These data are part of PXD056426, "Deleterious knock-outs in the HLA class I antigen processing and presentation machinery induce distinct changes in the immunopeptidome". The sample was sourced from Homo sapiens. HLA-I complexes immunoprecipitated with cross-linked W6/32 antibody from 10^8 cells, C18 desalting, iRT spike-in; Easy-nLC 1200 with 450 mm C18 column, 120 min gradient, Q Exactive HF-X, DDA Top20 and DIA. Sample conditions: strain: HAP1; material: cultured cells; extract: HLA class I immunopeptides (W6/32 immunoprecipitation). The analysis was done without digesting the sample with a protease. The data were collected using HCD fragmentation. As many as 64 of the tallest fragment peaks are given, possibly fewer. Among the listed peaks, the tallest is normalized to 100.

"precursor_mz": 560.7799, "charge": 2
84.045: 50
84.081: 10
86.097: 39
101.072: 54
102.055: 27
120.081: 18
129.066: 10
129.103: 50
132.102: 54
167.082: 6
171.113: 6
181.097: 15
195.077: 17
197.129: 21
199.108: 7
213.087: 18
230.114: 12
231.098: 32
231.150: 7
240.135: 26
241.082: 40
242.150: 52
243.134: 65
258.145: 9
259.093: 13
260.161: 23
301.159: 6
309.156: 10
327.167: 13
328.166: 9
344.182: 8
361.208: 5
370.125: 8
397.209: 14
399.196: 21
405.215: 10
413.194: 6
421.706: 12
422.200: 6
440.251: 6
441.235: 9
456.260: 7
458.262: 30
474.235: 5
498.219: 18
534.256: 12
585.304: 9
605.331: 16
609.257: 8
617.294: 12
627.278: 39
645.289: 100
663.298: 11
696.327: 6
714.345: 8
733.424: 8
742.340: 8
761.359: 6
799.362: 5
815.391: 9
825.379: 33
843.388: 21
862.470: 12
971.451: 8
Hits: {"EEEKFPTQL": "very high"}
Molecular formula: C50H77N11O18 | Theoretical neutral mass: 1119.5448 Da | Share of listed intensity explained: 72% | Bonds covered: 7 of 8 | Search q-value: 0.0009 | From protein: WD40 repeat-containing protein SMU1 (SMU1, Q2TAY7) | Taxon: Homo sapiens
Peak labels:
84.045: 50 [E-H2O immonium]
84.081: 10 [K-NH3 immonium]
86.097: 39 [L/I immonium]
101.072: 54 [Q immonium]
102.055: 27 [a1]
120.081: 18 [F immonium]
129.066: 10 [n/a]
129.103: 50 [n/a]
132.102: 54 [y1]
167.082: 6 [n/a]
171.113: 6 [internal PT-CO]
181.097: 15 [internal PT-H2O]
195.077: 17 [n/a]
197.129: 21 [n/a]
199.108: 7 [internal PT]
213.087: 18 [n/a]
230.114: 12 [internal TQ]
231.098: 32 [a2]
231.150: 7 [n/a]
240.135: 26 [internal EK-H2O]
241.082: 40 [b2-H2O]
242.150: 52 [y2-H2O]
243.134: 65 [y2-NH3]
258.145: 9 [internal EK]
259.093: 13 [b2]
260.161: 23 [y2]
301.159: 6 [n/a]
309.156: 10 [internal PTQ-H2O]
327.167: 13 [internal PTQ]
328.166: 9 [n/a]
344.182: 8 [y3-NH3]
361.208: 5 [y3]
370.125: 8 [b3-H2O]
397.209: 14 [n/a]
399.196: 21 [n/a]
405.215: 10 [internal EKF]
413.194: 6 [n/a]
421.706: 12 [n/a]
422.200: 6 [b7-H2O(2+)]
440.251: 6 [y4-H2O]
441.235: 9 [y4-NH3]
456.260: 7 [n/a]
458.262: 30 [y4]
474.235: 5 [internal FPTQ]
498.219: 18 [b4-H2O]
534.256: 12 [internal EEKF]
585.304: 9 [n/a]
605.331: 16 [y5]
609.257: 8 [n/a]
617.294: 12 [n/a]
627.278: 39 [n/a]
645.289: 100 [b5-H2O]
663.298: 11 [b5]
696.327: 6 [n/a]
714.345: 8 [n/a]
733.424: 8 [y6]
742.340: 8 [b6-H2O]
761.359: 6 [n/a]
799.362: 5 [n/a]
815.391: 9 [n/a]
825.379: 33 [n/a]
843.388: 21 [b7-H2O]
862.470: 12 [y7]
971.451: 8 [b8-H2O]